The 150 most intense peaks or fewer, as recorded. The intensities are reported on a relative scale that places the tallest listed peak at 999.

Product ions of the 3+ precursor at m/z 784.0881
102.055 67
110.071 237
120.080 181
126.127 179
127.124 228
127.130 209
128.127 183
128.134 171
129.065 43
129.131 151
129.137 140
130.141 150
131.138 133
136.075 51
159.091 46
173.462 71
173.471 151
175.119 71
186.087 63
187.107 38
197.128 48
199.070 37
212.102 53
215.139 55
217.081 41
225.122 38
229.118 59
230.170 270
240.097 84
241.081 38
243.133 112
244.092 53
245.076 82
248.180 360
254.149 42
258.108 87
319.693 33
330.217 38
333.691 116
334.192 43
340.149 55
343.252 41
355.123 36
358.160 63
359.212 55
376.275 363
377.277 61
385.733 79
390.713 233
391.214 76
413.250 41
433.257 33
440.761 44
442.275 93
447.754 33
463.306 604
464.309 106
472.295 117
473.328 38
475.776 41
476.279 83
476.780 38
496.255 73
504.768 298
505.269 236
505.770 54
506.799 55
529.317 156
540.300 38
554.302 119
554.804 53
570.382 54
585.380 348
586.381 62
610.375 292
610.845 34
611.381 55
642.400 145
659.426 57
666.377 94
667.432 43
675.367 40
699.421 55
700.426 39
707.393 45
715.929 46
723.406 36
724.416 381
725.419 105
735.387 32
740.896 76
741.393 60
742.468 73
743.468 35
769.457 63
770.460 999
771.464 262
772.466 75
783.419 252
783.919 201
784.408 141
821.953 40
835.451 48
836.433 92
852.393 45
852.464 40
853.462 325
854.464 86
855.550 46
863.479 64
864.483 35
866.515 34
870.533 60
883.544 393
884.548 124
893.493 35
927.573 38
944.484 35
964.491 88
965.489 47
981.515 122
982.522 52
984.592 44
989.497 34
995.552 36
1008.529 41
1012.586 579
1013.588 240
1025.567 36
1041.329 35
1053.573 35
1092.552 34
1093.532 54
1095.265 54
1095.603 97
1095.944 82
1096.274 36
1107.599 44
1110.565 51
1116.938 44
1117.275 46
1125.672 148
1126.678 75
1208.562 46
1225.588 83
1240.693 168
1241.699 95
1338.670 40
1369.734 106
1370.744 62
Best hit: (+229.16)-ELLGQIELDEQENFSK(+229.16)
Probability: 99%
Molecular formula: C98[13C]8H170N22[15N]2O35
Calculated monoisotopic mass: 2349.2470 Da
Error: -1.9 ppm
Explained intensity: 64%
Backbone bonds with an ion: 15 of 15
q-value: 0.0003
Order not fixed by the main ion series: none
Labelled peaks:
b5 770.46
y2 463.31
b7 1012.59
b6 883.54
y4 724.42
y1 376.28
b3 585.38
y5 853.46
y3 610.38
intact tag 230.17
b5 13C 771.46
b7 13C 1013.59
tag reporter 127.12
tag reporter 127.13
tag reporter 128.13
F immonium 120.08
tag reporter 126.13
tag reporter 128.13
b9 1240.69
tag reporter 129.13
tag reporter 130.14
b8 1125.67
b4 642.40
tag reporter 129.14
tag reporter 131.14
b6 13C 884.55
y6 981.52
b2 472.30
internal IE 243.13
y2 13C 464.31
b10 1369.73
y4 13C 725.42
b9 13C 1241.70
y5-NH3 836.43
y6-NH3 964.49
internal EQ 258.11
y5 13C 854.46
internal EQ-H2O 240.10
y8 1225.59
internal DE 245.08
b8 13C 1126.68
b5 13C2 772.47
a5 742.47
E immonium 102.06
internal GQ 186.09
internal ELD 358.16
b3 13C 586.38
b10 13C 1370.74
y1 13C 377.28
internal LD 229.12
internal ELD-H2O 340.15
y3 13C 611.38
internal IE-CO 215.14
b1 359.21
y7-NH3 1093.53
internal EN 244.09
y6 13C 982.52
y7 1110.57
y5-H2O 835.45
y6-NH3 13C 965.49
a6 855.55
y8-NH3 1208.56
y4-NH3 707.39
a7 984.59
internal DE-CO 217.08
y9 1338.67
internal IE-H2O 225.12
b7-NH3 995.55
a5 13C 743.47
y7-H2O 1092.55
b6-NH3 866.52

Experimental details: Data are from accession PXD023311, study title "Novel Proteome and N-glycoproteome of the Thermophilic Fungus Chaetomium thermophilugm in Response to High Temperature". Organism of origin: Thermochaetoides thermophila. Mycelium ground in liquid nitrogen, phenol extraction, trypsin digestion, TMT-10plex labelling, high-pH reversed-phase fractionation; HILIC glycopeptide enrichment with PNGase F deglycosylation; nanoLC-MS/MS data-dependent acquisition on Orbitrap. Sample details: strain: CGMCC 3.17990; material: mycelium; medium: CCM medium; time: 3 days growth; temperature: 30, 50 and 55 °C mixed in one TMT set; fraction: 7. Peptides were produced with trypsin as the protease. Fragmentation by HCD; spectra measured on Q Exactive Plus.